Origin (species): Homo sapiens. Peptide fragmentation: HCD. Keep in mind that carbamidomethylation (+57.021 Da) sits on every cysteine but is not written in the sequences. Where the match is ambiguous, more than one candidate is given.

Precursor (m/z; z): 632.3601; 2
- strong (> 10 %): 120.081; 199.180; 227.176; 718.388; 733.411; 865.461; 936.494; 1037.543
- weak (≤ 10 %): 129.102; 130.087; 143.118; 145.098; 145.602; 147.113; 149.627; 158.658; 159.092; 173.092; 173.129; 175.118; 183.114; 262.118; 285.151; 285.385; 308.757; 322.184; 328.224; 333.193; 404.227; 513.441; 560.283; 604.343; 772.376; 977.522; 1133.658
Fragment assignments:
- y9, 1037.54
- a2, 199.18
- y7, 865.46
- b2, 227.18
- y8, 936.49
- F immonium, 120.08
- y6, 718.39
- y2, 333.19
- y3, 404.23
- y1, 147.11
- internal TA, 173.09
- b3, 328.22
- y5, 604.34
- internal TA-CO, 145.10
- internal FN, 262.12
- y1-H2O, 129.10
- W immonium, 159.09
- y1-NH3, 130.09
Peptide: LITAFNSLAWK
ID confidence: almost certain
Calculated mass: 1262.7023 Da
Source protein: Exportin-5 (XPO5, Q9HAV4)
Measured neutral mass: 1262.706 Da
Residues the ladder does not order: S7-L8